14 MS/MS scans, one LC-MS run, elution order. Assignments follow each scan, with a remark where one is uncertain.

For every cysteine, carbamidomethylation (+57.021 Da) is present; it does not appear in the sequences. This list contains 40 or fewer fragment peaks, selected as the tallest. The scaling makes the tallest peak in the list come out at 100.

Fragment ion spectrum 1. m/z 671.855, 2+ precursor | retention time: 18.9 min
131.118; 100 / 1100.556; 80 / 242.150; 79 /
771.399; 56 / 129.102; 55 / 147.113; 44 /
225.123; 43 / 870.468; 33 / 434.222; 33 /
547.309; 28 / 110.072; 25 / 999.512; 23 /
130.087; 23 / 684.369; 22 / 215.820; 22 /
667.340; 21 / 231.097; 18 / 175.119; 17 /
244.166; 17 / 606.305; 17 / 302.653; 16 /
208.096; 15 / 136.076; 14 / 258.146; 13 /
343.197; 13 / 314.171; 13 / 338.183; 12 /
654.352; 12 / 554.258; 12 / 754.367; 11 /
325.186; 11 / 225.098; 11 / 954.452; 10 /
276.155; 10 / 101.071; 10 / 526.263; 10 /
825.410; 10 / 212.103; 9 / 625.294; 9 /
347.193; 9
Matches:
* LQTEVSHLSAEK selected as M+1 [99%]
Modified residues: none
Calculated monoisotopic mass: 1340.6936 Da
Bond coverage: 10 of 11
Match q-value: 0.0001
Organism: Echinococcus multilocularis
What each peak is:
131.118; 100 ? / 1100.556; 80 y10 / 242.150; 79 b2 /
771.399; 56 y7 / 129.102; 55 y1-H2O / 147.113; 44 y1 /
225.123; 43 b2-NH3 / 870.468; 33 y8 / 434.222; 33 y4 /
547.309; 28 y5 / 110.072; 25 immonium H / 999.512; 23 y9 /
130.087; 23 y1-NH3 / 684.369; 22 y6 / 215.820; 22 ? /
667.340; 21 y6-NH3 / 231.097; 18 internal-TE / 175.119; 17 ? /
244.166; 17 ? / 606.305; 17 ? / 302.653; 16 ? /
208.096; 15 ? / 136.076; 14 ? / 258.146; 13 y2-H2O /
343.197; 13 b3 / 314.171; 13 ? / 338.183; 12 internal-SHL /
654.352; 12 ? / 554.258; 12 ? / 754.367; 11 y7-NH3 /
325.186; 11 b3-H2O / 225.098; 11 internal-SH / 954.452; 10 ? /
276.155; 10 y2 / 101.071; 10 immonium Q / 526.263; 10 ? /
825.410; 10 ? / 212.103; 9 ? / 625.294; 9 ? /
347.193; 9 y3

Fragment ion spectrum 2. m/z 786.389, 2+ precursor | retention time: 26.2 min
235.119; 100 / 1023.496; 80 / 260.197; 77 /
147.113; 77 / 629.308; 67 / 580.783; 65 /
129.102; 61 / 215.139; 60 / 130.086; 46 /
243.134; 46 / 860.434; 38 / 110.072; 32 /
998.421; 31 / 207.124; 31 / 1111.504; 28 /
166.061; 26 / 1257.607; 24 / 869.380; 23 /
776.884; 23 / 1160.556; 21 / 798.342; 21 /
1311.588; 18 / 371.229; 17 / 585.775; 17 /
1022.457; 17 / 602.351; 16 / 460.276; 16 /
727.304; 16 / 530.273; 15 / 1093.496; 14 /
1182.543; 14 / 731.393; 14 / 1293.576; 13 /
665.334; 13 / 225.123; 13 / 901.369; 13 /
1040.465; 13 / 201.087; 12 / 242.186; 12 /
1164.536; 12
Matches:
* ELAPHYEEAAAELK selected as M+1 [99%]
Modified residues: none
Calculated monoisotopic mass: 1569.7675 Da
Bond coverage: 12 of 13
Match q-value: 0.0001
Organism: Echinococcus multilocularis
What each peak is:
235.119; 100 internal-PH / 1023.496; 80 y9 / 260.197; 77 y2 /
147.113; 77 y1 / 629.308; 67 y11²⁺ / 580.783; 65 y10²⁺ /
129.102; 61 y1-H2O / 215.139; 60 a2 / 130.086; 46 y1-NH3 /
243.134; 46 b2 / 860.434; 38 y8 / 110.072; 32 immonium H /
998.421; 31 ? / 207.124; 31 internal-PH-CO / 1111.504; 28 b10 /
166.061; 26 ? / 1257.607; 24 y11 / 869.380; 23 ? /
776.884; 23 prec-H2O²⁺ / 1160.556; 21 y10 / 798.342; 21 ? /
1311.588; 18 b12 / 371.229; 17 y3-H2O / 585.775; 17 ? /
1022.457; 17 b9-H2O / 602.351; 16 y6 / 460.276; 16 y4 /
727.304; 16 internal-PHYEEA / 530.273; 15 b5-H2O / 1093.496; 14 b10-H2O /
1182.543; 14 b11 / 731.393; 14 y7 / 1293.576; 13 b12-H2O /
665.334; 13 ? / 225.123; 13 b2-H2O / 901.369; 13 ? /
1040.465; 13 b9 / 201.087; 12 internal-EA / 242.186; 12 y2-H2O /
1164.536; 12 b11-H2O

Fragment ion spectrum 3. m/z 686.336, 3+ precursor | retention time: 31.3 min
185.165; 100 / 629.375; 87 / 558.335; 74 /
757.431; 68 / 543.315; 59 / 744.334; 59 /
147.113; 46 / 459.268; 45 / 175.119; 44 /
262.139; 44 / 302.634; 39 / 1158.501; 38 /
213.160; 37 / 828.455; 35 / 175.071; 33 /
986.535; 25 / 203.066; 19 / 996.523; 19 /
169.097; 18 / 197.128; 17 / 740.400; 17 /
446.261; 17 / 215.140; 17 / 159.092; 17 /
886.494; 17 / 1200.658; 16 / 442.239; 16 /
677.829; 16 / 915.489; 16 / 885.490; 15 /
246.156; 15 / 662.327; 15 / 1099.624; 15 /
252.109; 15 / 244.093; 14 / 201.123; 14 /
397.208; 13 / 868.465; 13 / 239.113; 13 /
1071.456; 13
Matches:
* DSNECLHTLTQQAVNVAR selected as M+1 [98%]
Modified residues: only the fixed ones
Calculated monoisotopic mass: 2054.9804 Da
Bond coverage: 11 of 17
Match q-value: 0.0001
Organism: Echinococcus multilocularis
What each peak is:
185.165; 100 ? / 629.375; 87 y6 / 558.335; 74 y5 /
757.431; 68 y7 / 543.315; 59 ? / 744.334; 59 ? /
147.113; 46 ? / 459.268; 45 y4 / 175.119; 44 y1 /
262.139; 44 ? / 302.634; 39 ? / 1158.501; 38 ? /
213.160; 37 ? / 828.455; 35 ? / 175.071; 33 a2 /
986.535; 25 y9 / 203.066; 19 b2 / 996.523; 19 ? /
169.097; 18 ? / 197.128; 17 internal-TL-H2O / 740.400; 17 y7-NH3 /
446.261; 17 ? / 215.140; 17 internal-TL / 159.092; 17 ? /
886.494; 17 y8+i / 1200.658; 16 y11 / 442.239; 16 y4-NH3 /
677.829; 16 ? / 915.489; 16 ? / 885.490; 15 y8 /
246.156; 15 y2 / 662.327; 15 ? / 1099.624; 15 y10 /
252.109; 15 ? / 244.093; 14 internal-NE / 201.123; 14 ? /
397.208; 13 ? / 868.465; 13 y8-NH3 / 239.113; 13 internal-HT /
1071.456; 13 ?

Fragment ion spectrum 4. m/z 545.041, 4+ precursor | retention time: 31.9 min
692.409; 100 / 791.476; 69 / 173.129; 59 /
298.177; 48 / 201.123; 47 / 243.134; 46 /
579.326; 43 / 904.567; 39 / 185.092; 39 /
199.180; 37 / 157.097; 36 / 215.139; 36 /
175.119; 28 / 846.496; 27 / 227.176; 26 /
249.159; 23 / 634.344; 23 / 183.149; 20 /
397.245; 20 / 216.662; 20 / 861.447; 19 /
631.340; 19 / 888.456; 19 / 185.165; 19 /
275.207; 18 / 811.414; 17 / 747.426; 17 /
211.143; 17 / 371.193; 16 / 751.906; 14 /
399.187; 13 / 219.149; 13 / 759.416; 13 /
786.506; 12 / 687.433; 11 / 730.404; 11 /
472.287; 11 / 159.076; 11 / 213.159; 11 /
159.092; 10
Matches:
* ESSLVGTSGDDVDKVDALIKK selected as M+1 [60%]
What each peak is:
692.409; 100 ? / 791.476; 69 ? / 173.129; 59 ? /
298.177; 48 ? / 201.123; 47 ? / 243.134; 46 ? /
579.326; 43 ? / 904.567; 39 ? / 185.092; 39 ? /
199.180; 37 ? / 157.097; 36 ? / 215.139; 36 ? /
175.119; 28 ? / 846.496; 27 ? / 227.176; 26 ? /
249.159; 23 ? / 634.344; 23 ? / 183.149; 20 ? /
397.245; 20 ? / 216.662; 20 ? / 861.447; 19 ? /
631.340; 19 ? / 888.456; 19 ? / 185.165; 19 ? /
275.207; 18 y2 / 811.414; 17 ? / 747.426; 17 ? /
211.143; 17 ? / 371.193; 16 ? / 751.906; 14 y14²⁺ /
399.187; 13 b4-H2O / 219.149; 13 ? / 759.416; 13 ? /
786.506; 12 y7 / 687.433; 11 y6 / 730.404; 11 ? /
472.287; 11 ? / 159.076; 11 ? / 213.159; 11 ? /
159.092; 10 ?

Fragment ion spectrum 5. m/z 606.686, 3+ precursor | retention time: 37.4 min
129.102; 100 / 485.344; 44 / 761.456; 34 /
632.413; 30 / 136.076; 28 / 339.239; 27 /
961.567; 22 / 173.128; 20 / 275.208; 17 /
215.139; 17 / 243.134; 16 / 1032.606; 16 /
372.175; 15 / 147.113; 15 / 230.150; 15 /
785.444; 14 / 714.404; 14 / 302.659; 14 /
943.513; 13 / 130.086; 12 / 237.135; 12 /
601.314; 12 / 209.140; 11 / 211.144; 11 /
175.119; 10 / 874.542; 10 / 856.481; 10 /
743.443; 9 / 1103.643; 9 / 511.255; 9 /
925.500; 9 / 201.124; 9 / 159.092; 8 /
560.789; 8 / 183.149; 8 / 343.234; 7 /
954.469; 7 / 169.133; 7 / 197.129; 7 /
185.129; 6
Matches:
* TKIEELAASIEFPLKK selected as M+1 [99%]
Modified residues: none
Calculated monoisotopic mass: 1816.0346 Da
Bond coverage: 12 of 15
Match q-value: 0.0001
Organism: Echinococcus multilocularis
What each peak is:
129.102; 100 y1-H2O / 485.344; 44 y4 / 761.456; 34 y6 /
632.413; 30 y5 / 136.076; 28 ? / 339.239; 27 internal-PLK /
961.567; 22 y8 / 173.128; 20 internal-SI-CO / 275.208; 17 y2 /
215.139; 17 internal-IE-CO / 243.134; 16 internal-IE / 1032.606; 16 y9 /
372.175; 15 internal-IEE / 147.113; 15 y1 / 230.150; 15 b2 /
785.444; 14 b7 / 714.404; 14 b6 / 302.659; 14 ? /
943.513; 13 b9 / 130.086; 12 y1-NH3 / 237.135; 12 ? /
601.314; 12 b5 / 209.140; 11 ? / 211.144; 11 internal-PL /
175.119; 10 ? / 874.542; 10 y7 / 856.481; 10 b8 /
743.443; 9 y6-H2O / 1103.643; 9 y10 / 511.255; 9 ? /
925.500; 9 b9-H2O / 201.124; 9 internal-SI / 159.092; 8 ? /
560.789; 8 ? / 183.149; 8 internal-PL-CO / 343.234; 7 b3 /
954.469; 7 ? / 169.133; 7 ? / 197.129; 7 ? /
185.129; 6 internal-LA

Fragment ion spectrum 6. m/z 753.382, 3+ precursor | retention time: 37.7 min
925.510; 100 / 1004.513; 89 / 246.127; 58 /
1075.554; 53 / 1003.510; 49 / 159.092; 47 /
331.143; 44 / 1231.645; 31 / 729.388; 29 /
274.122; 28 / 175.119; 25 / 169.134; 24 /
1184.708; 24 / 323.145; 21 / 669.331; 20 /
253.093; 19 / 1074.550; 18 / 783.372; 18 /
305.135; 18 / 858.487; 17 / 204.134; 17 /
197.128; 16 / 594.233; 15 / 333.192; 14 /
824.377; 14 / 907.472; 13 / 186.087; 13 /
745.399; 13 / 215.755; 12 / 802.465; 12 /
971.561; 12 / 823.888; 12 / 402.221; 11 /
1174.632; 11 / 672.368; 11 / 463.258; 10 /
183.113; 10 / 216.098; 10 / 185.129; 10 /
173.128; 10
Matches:
* GQECVDTGASITIPVGPETLGR selected as M+1 [60%]
What each peak is:
925.510; 100 y9 / 1004.513; 89 ? / 246.127; 58 ? /
1075.554; 53 ? / 1003.510; 49 ? / 159.092; 47 ? /
331.143; 44 ? / 1231.645; 31 ? / 729.388; 29 y7 /
274.122; 28 ? / 175.119; 25 y1 / 169.134; 24 ? /
1184.708; 24 ? / 323.145; 21 ? / 669.331; 20 ? /
253.093; 19 ? / 1074.550; 18 ? / 783.372; 18 ? /
305.135; 18 ? / 858.487; 17 ? / 204.134; 17 ? /
197.128; 16 ? / 594.233; 15 ? / 333.192; 14 ? /
824.377; 14 ? / 907.472; 13 ? / 186.087; 13 b2 /
745.399; 13 ? / 215.755; 12 ? / 802.465; 12 ? /
971.561; 12 ? / 823.888; 12 ? / 402.221; 11 ? /
1174.632; 11 ? / 672.368; 11 y6 / 463.258; 10 y9²⁺ /
183.113; 10 ? / 216.098; 10 ? / 185.129; 10 ? /
173.128; 10 ?

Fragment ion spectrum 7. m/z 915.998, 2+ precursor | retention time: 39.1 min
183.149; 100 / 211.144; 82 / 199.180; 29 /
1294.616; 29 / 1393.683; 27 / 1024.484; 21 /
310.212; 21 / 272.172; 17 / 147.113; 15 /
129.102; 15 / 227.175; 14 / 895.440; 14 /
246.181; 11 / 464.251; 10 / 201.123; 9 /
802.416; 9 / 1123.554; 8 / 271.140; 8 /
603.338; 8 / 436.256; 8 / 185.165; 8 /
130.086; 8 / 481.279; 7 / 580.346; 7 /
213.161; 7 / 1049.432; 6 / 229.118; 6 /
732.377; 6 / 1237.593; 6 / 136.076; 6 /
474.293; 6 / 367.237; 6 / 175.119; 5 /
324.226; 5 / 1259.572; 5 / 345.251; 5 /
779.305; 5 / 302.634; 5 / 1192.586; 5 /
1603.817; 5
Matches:
* IIPIVGNVEYEEEVVK selected as M+1 [99%]
Modified residues: none
Calculated monoisotopic mass: 1828.9822 Da
Bond coverage: 14 of 15
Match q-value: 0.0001
Organism: Echinococcus multilocularis
What each peak is:
183.149; 100 internal-IP-CO / 211.144; 82 internal-IP / 199.180; 29 a2 /
1294.616; 29 y11 / 1393.683; 27 y12 / 1024.484; 21 y8 /
310.212; 21 internal-PIV / 272.172; 17 ? / 147.113; 15 y1 /
129.102; 15 y1-H2O / 227.175; 14 b2 / 895.440; 14 y7 /
246.181; 11 y2 / 464.251; 10 ? / 201.123; 9 internal-VE-CO /
802.416; 9 y14²⁺ / 1123.554; 8 y9 / 271.140; 8 internal-VGN /
603.338; 8 y5 / 436.256; 8 ? / 185.165; 8 internal-IV-CO /
130.086; 8 y1-NH3 / 481.279; 7 internal-PIVGN / 580.346; 7 internal-PIVGNV /
213.161; 7 internal-IV / 1049.432; 6 ? / 229.118; 6 internal-VE /
732.377; 6 y6 / 1237.593; 6 y10 / 136.076; 6 immonium Y /
474.293; 6 y4 / 367.237; 6 internal-PIVG / 175.119; 5 ? /
324.226; 5 b3 / 1259.572; 5 ? / 345.251; 5 y3 /
779.305; 5 ? / 302.634; 5 ? / 1192.586; 5 ? /
1603.817; 5 y14

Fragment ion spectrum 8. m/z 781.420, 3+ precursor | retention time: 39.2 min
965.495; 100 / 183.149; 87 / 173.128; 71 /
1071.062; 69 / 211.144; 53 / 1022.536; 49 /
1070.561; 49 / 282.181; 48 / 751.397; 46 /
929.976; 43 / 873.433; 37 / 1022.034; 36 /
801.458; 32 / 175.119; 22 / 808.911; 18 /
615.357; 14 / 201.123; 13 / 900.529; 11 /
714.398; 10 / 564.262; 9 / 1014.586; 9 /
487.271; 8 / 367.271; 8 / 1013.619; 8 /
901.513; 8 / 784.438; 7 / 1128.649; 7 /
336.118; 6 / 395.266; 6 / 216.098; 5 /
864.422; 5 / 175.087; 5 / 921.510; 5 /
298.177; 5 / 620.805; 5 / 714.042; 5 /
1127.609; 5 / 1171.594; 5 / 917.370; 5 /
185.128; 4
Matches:
* SIPLAIEDCGRDLVSVQALQR selected as M+2 [99%]
Modified residues: only the fixed ones
Calculated monoisotopic mass: 2339.2267 Da
Bond coverage: 12 of 20
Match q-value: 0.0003
Organism: Echinococcus multilocularis
What each peak is:
965.495; 100 y17²⁺ / 183.149; 87 internal-IP-CO / 173.128; 71 a2 /
1071.062; 69 y19²⁺+i / 211.144; 53 internal-IP / 1022.536; 49 y18²⁺+i /
1070.561; 49 y19²⁺ / 282.181; 48 internal-PLA / 751.397; 46 y13²⁺ /
929.976; 43 y16²⁺ / 873.433; 37 y15²⁺ / 1022.034; 36 y18²⁺ /
801.458; 32 y7 / 175.119; 22 y1 / 808.911; 18 y14²⁺ /
615.357; 14 y5 / 201.123; 13 b2 / 900.529; 11 y8 /
714.398; 10 ? / 564.262; 9 ? / 1014.586; 9 ? /
487.271; 8 ? / 367.271; 8 ? / 1013.619; 8 y9 /
901.513; 8 ? / 784.438; 7 y7-NH3 / 1128.649; 7 ? /
336.118; 6 ? / 395.266; 6 internal-IPLA / 216.098; 5 ? /
864.422; 5 y15-H2O²⁺ / 175.087; 5 ? / 921.510; 5 ? /
298.177; 5 b3 / 620.805; 5 ? / 714.042; 5 y19³⁺ /
1127.609; 5 ? / 1171.594; 5 ? / 917.370; 5 ? /
185.128; 4 internal-LA

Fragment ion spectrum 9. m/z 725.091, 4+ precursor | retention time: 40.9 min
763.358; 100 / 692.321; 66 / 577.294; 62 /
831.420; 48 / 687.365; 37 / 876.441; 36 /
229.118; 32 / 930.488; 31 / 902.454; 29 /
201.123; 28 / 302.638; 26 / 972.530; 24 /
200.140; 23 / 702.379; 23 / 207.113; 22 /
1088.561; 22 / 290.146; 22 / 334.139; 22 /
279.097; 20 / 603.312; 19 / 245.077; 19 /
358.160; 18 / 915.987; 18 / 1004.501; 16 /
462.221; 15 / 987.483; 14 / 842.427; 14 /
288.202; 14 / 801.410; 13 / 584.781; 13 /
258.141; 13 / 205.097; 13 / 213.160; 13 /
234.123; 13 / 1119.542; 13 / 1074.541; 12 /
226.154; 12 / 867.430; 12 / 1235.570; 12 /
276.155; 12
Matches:
* IAYDEGWMAEHMLIM[Oxidation]SVTNPKGEEK selected as M+2 [45%]
* IAYDEGWMAEHM[Oxidation]LIMSVTNPKGEEK selected as M+2 [20%]
* IAYDEGWM[Oxidation]AEHMLIMSVTNPKGEEK selected as M+2 [20%]
What each peak is (first sequence):
763.358; 100 ? / 692.321; 66 ? / 577.294; 62 y15³⁺ /
831.420; 48 ? / 687.365; 37 y6 / 876.441; 36 ? /
229.118; 32 ? / 930.488; 31 ? / 902.454; 29 y8 /
201.123; 28 ? / 302.638; 26 ? / 972.530; 24 ? /
200.140; 23 ? / 702.379; 23 ? / 207.113; 22 ? /
1088.561; 22 y10 / 290.146; 22 ? / 334.139; 22 ? /
279.097; 20 ? / 603.312; 19 ? / 245.077; 19 ? /
358.160; 18 ? / 915.987; 18 ? / 1004.501; 16 ? /
462.221; 15 y4 / 987.483; 14 ? / 842.427; 14 ? /
288.202; 14 ? / 801.410; 13 y7 / 584.781; 13 ? /
258.141; 13 y2-H2O / 205.097; 13 ? / 213.160; 13 ? /
234.123; 13 ? / 1119.542; 13 ? / 1074.541; 12 ? /
226.154; 12 ? / 867.430; 12 ? / 1235.570; 12 y11 /
276.155; 12 y2

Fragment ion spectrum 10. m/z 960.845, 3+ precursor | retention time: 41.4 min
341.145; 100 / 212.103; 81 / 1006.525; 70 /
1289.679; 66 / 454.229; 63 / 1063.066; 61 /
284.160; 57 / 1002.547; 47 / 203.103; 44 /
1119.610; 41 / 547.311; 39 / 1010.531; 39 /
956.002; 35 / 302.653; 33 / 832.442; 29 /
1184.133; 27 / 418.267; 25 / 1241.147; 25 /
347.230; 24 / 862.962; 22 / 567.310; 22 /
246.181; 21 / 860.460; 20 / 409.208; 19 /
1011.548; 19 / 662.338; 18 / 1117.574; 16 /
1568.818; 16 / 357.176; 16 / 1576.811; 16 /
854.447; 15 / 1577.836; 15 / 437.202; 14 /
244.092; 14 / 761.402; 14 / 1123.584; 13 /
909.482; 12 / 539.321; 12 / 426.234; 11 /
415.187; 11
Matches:
* TTVPNELLTWRPGPTVDGIAVDEATVK selected as M+1 [99%]
Modified residues: none
Calculated monoisotopic mass: 2878.5076 Da
Bond coverage: 19 of 26
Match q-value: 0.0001
Organism: Echinococcus multilocularis
What each peak is:
341.145; 100 internal-PNE / 212.103; 81 internal-PN / 1006.525; 70 y19²⁺ /
1289.679; 66 y24²⁺ / 454.229; 63 internal-PNEL / 1063.066; 61 y20²⁺ /
284.160; 57 b3-H2O / 1002.547; 47 y10 / 203.103; 44 b2 /
1119.610; 41 y21²⁺ / 547.311; 39 y5 / 1010.531; 39 ? /
956.002; 35 y18²⁺ / 302.653; 33 ? / 832.442; 29 y8 /
1184.133; 27 y22²⁺ / 418.267; 25 y4 / 1241.147; 25 y23²⁺ /
347.230; 24 y3 / 862.962; 22 y17²⁺ / 567.310; 22 internal-PNELL /
246.181; 21 y2 / 860.460; 20 ? / 409.208; 19 ? /
1011.548; 19 ? / 662.338; 18 y6 / 1117.574; 16 y11 /
1568.818; 16 y16 / 357.176; 16 internal-NEL / 1576.811; 16 ? /
854.447; 15 y17-NH3²⁺ / 1577.836; 15 ? / 437.202; 14 ? /
244.092; 14 internal-NE / 761.402; 14 y7 / 1123.584; 13 ? /
909.482; 12 ? / 539.321; 12 ? / 426.234; 11 ? /
415.187; 11 ?

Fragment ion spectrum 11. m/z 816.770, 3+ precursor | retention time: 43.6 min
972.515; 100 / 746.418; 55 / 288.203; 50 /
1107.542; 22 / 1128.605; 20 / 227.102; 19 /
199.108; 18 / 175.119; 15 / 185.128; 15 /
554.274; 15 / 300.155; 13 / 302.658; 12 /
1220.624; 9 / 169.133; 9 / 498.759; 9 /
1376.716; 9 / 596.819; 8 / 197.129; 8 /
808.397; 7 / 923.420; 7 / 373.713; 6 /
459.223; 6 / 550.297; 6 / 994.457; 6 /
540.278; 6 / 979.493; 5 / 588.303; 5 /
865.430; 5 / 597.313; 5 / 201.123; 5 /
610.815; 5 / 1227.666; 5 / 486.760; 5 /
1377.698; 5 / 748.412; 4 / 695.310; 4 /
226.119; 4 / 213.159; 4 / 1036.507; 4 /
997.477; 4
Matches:
* LADLDLSHNQLVGVPEPVFDLR selected as M+1 [99%]
Modified residues: none
Calculated monoisotopic mass: 2446.2856 Da
Bond coverage: 11 of 21
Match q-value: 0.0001
Organism: Echinococcus multilocularis
What each peak is:
972.515; 100 y8 / 746.418; 55 y6 / 288.203; 50 y2 /
1107.542; 22 b10 / 1128.605; 20 y10 / 227.102; 19 internal-PE /
199.108; 18 internal-PE-CO / 175.119; 15 y1 / 185.128; 15 b2 /
554.274; 15 b10²⁺ / 300.155; 13 b3 / 302.658; 12 ? /
1220.624; 9 b11 / 169.133; 9 internal-VP-CO / 498.759; 9 ? /
1376.716; 9 b13 / 596.819; 8 ? / 197.129; 8 internal-VP /
808.397; 7 ? / 923.420; 7 ? / 373.713; 6 y6²⁺ /
459.223; 6 internal-PVFD / 550.297; 6 y4 / 994.457; 6 ? /
540.278; 6 ? / 979.493; 5 ? / 588.303; 5 ? /
865.430; 5 ? / 597.313; 5 ? / 201.123; 5 internal-LS /
610.815; 5 b11²⁺ / 1227.666; 5 y11 / 486.760; 5 y8²⁺ /
1377.698; 5 ? / 748.412; 4 ? / 695.310; 4 ? /
226.119; 4 ? / 213.159; 4 internal-LV / 1036.507; 4 ? /
997.477; 4 ?

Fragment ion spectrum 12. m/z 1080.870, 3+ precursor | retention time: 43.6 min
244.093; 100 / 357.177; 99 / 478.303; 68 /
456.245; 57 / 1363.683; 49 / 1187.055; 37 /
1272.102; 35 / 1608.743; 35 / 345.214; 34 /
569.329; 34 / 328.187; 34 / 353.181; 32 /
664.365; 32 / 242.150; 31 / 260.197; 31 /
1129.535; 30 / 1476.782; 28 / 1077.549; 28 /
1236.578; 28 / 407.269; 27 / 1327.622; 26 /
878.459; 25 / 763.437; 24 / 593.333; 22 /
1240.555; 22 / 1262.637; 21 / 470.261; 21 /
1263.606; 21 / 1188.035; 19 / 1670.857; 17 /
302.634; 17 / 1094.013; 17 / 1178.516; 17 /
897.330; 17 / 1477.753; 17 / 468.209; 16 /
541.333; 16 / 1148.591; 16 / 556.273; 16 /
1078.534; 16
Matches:
* VLDQLQAVDAGDESQGHITNAAQDVADAFLK selected as M+1 [99%]
Modified residues: none
Calculated monoisotopic mass: 3238.5742 Da
Bond coverage: 21 of 30
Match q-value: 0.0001
Organism: Echinococcus multilocularis
What each peak is:
244.093; 100 internal-DQ / 357.177; 99 internal-LDQ / 478.303; 68 y4 /
456.245; 57 b4 / 1363.683; 49 y13 / 1187.055; 37 y23²⁺ /
1272.102; 35 y25²⁺ / 1608.743; 35 b16-H2O / 345.214; 34 ? /
569.329; 34 b5 / 328.187; 34 b3 / 353.181; 32 ? /
664.365; 32 y6 / 242.150; 31 internal-QL / 260.197; 31 y2 /
1129.535; 30 y22²⁺ / 1476.782; 28 y14 / 1077.549; 28 y10 /
1236.578; 28 y24²⁺ / 407.269; 27 y3 / 1327.622; 26 y26-NH3²⁺ /
878.459; 25 y8 / 763.437; 24 y7 / 593.333; 22 y5 /
1240.555; 22 ? / 1262.637; 21 y12 / 470.261; 21 internal-LDQL /
1263.606; 21 y25-NH3²⁺ / 1188.035; 19 ? / 1670.857; 17 y16 /
302.634; 17 ? / 1094.013; 17 y21²⁺ / 1178.516; 17 ? /
897.330; 17 ? / 1477.753; 17 ? / 468.209; 16 ? /
541.333; 16 a5 / 1148.591; 16 y11 / 556.273; 16 ? /
1078.534; 16 ?

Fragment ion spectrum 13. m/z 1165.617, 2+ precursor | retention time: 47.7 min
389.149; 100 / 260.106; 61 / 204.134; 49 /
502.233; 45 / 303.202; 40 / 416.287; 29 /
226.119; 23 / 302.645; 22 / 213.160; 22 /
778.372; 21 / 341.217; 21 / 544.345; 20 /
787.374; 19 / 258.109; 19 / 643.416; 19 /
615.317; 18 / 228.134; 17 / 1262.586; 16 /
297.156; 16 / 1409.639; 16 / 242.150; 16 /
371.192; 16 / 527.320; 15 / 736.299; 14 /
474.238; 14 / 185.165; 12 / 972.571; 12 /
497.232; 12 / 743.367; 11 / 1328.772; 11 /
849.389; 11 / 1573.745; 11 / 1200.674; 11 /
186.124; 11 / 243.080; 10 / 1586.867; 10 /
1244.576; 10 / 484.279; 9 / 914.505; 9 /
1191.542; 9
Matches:
* MQEILQEEKDLSEIVQLVGK selected as M+1 [99%]
Modified residues: none
Calculated monoisotopic mass: 2328.2247 Da
Bond coverage: 15 of 19
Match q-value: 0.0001
Organism: Echinococcus multilocularis
What each peak is:
389.149; 100 b3 / 260.106; 61 b2 / 204.134; 49 y2 /
502.233; 45 b4 / 303.202; 40 y3 / 416.287; 29 y4 /
226.119; 23 ? / 302.645; 22 ? / 213.160; 22 internal-IV /
778.372; 21 b13-H2O²⁺ / 341.217; 21 internal-IVQ / 544.345; 20 y5 /
787.374; 19 b13²⁺ / 258.109; 19 internal-QE / 643.416; 19 y6 /
615.317; 18 b5 / 228.134; 17 internal-VQ / 1262.586; 16 ? /
297.156; 16 ? / 1409.639; 16 ? / 242.150; 16 internal-LQ /
371.192; 16 internal-QEI / 527.320; 15 y5-NH3 / 736.299; 14 ? /
474.238; 14 a4 / 185.165; 12 internal-IV-CO / 972.571; 12 y9 /
497.232; 12 ? / 743.367; 11 ? / 1328.772; 11 y12 /
849.389; 11 ? / 1573.745; 11 b13 / 1200.674; 11 y11 /
186.124; 11 y2-H2O / 243.080; 10 b2-NH3 / 1586.867; 10 y14 /
1244.576; 10 b10 / 484.279; 9 internal-QEIL / 914.505; 9 y16²⁺ /
1191.542; 9 ?

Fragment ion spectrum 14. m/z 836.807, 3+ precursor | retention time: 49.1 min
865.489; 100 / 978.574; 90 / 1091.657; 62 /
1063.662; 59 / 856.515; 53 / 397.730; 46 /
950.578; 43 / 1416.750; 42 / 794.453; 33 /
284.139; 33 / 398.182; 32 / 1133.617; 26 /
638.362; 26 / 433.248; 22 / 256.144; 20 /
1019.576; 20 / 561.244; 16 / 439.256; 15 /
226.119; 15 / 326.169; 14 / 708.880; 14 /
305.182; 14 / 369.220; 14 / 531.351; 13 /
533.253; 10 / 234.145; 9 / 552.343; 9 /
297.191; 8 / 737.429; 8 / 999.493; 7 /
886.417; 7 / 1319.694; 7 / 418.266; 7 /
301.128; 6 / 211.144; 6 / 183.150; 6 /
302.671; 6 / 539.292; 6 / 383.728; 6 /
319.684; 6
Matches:
* REPVGVVGAIIPWNYPLDLIASK selected as M+1 [99%]
Modified residues: none
Calculated monoisotopic mass: 2506.3948 Da
Bond coverage: 15 of 22
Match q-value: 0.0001
Organism: Echinococcus multilocularis
What each peak is:
865.489; 100 b9 / 978.574; 90 b10 / 1091.657; 62 b11 /
1063.662; 59 a11 / 856.515; 53 y8 / 397.730; 46 b8²⁺ /
950.578; 43 a10 / 1416.750; 42 y12 / 794.453; 33 b8 /
284.139; 33 internal-PW / 398.182; 32 internal-PWN / 1133.617; 26 y10 /
638.362; 26 b6 / 433.248; 22 b9²⁺ / 256.144; 20 internal-PW-CO /
1019.576; 20 y9 / 561.244; 16 internal-PWNY / 439.256; 15 internal-PLDL /
226.119; 15 ? / 326.169; 14 internal-EPV / 708.880; 14 y12²⁺ /
305.182; 14 y3 / 369.220; 14 b7²⁺ / 531.351; 13 y5 /
533.253; 10 ? / 234.145; 9 y2 / 552.343; 9 internal-PLDLI /
297.191; 8 ? / 737.429; 8 b7 / 999.493; 7 ? /
886.417; 7 ? / 1319.694; 7 y11 / 418.266; 7 y4 /
301.128; 6 internal-WN / 211.144; 6 internal-IP / 183.150; 6 internal-IP-CO /
302.671; 6 ? / 539.292; 6 b5 / 383.728; 6 ? /
319.684; 6 b6²⁺

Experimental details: Source organism: Echinococcus multilocularis. The sample: material: metacestode vesicle tissue; method: nanoLC C18, Q Exactive, data-dependent label-free. Digestion protease: trypsin. How were the ions fragmented? By HCD.